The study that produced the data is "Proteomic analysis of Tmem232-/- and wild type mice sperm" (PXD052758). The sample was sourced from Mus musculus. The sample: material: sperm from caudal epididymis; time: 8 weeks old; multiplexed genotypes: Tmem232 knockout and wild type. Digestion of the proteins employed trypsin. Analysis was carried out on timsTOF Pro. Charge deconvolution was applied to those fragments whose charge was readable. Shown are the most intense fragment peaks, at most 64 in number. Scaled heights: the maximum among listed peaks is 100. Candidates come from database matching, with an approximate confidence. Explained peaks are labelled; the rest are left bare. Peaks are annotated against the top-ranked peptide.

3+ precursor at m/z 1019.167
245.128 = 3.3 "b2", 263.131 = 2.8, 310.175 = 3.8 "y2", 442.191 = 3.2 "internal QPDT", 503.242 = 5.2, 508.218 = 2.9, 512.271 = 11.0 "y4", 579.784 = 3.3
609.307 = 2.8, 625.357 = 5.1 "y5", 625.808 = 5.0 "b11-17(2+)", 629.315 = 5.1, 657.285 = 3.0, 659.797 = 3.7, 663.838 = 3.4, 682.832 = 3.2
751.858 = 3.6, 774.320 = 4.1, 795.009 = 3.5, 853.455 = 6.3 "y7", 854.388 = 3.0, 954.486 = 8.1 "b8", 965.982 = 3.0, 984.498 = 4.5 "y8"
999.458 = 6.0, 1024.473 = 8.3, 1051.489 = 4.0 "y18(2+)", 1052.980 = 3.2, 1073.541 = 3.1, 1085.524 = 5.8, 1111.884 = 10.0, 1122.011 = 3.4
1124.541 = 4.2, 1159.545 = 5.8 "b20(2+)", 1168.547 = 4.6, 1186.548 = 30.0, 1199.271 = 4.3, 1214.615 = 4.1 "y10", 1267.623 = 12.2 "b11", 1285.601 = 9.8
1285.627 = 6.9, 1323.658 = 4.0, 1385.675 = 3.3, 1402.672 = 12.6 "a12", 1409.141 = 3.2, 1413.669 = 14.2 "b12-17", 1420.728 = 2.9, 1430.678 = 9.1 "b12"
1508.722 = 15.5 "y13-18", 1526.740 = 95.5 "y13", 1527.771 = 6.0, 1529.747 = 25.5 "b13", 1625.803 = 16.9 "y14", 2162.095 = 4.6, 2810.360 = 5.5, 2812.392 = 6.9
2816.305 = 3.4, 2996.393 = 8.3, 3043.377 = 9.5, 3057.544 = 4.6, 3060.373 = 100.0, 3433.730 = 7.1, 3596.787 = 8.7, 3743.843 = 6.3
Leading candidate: MLPVTFHQPDTYVPSQETMDLLTTYK, probability 0.90
PTMs: none; Matched intensity: 44%; Bonds covered: 12 of 25; Protein's organism: Mus musculus; Observed mass: 3054.479 Da; Order not shown by the fragments: M1-L2, P3-Q8, P9-T11, P14-Q16, E17-T18, Y25-K26